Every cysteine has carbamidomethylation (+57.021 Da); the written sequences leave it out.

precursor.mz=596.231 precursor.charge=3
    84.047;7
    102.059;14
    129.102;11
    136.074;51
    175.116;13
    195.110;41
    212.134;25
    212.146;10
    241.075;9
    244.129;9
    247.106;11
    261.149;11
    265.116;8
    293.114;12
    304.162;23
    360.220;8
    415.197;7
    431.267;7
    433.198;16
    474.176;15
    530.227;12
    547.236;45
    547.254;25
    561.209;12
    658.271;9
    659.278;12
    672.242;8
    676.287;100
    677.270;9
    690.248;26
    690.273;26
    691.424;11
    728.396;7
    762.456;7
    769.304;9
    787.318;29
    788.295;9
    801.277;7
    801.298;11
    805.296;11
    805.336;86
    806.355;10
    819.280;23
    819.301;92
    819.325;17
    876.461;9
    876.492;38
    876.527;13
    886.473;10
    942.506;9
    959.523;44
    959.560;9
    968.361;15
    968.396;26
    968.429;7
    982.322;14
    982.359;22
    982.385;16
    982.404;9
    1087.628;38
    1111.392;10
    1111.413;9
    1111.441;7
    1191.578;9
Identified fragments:
175.12: y1
304.16: y2
433.20: y3
547.25: y4
676.29: y5
805.34: y6
968.40: y7
244.13: b2
474.18: b4
561.21: b5
690.25: b6
819.30: b7
982.36: b8
1111.41: b9
415.20: y3-H2O
530.23: y4-NH3
658.27: y5-H2O
787.32: y6-H2O
788.30: y6-NH3
672.24: b6-H2O
801.30: b7-H2O
265.12: internal-EY-CO
293.11: internal-EY
136.07: immonium Y
Peptide call: KDDDSEEYEENEER [99%]
Modified residues: none
Formula: C70H103N19O36
Monoisotopic mass: 1785.6813 Da
Matched intensity: 51%
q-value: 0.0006
Neutral mass: 1785.671 Da
Residues the ladder does not order: K1-D2

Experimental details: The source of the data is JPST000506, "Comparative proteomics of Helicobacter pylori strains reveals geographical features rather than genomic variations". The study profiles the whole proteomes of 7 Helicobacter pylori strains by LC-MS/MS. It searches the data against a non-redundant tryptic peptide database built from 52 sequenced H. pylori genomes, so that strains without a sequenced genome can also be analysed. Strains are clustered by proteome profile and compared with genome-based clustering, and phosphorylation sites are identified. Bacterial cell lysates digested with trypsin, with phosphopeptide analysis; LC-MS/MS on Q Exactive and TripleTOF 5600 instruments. Conditions of this sample: organism: Helicobacter pylori. The proteins had been digested by trypsin.